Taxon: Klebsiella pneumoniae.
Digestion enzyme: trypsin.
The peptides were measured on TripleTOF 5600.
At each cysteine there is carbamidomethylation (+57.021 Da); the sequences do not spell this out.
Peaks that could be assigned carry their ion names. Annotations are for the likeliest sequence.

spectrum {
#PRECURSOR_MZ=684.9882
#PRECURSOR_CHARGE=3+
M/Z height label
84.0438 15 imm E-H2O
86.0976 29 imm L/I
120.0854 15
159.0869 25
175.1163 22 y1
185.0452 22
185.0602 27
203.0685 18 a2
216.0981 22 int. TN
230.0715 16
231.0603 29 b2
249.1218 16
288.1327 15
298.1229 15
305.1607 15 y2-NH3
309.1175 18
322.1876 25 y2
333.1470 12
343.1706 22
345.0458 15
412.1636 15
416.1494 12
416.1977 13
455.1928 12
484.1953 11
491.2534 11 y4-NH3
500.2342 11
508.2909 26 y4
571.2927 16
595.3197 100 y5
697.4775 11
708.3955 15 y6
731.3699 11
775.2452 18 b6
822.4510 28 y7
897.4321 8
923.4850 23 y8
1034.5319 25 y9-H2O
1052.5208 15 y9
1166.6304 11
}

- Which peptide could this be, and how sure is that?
  DDEWNDIIETNLSSVFR
Conf.: firm

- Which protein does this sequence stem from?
  3-oxoacyl-[acyl-carrier-protein] reductase (fabG, A6T7F3), residues 100 to 116.

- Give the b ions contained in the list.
  b2 and b6.

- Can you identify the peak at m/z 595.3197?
  You are looking at y5 at m/z 595.3197, which corresponds to the last 5 residues (SSVFR), charge 1+.

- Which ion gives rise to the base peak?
  You are looking at y5 at m/z 595.3197, which corresponds to the last 5 residues (SSVFR), charge 1+.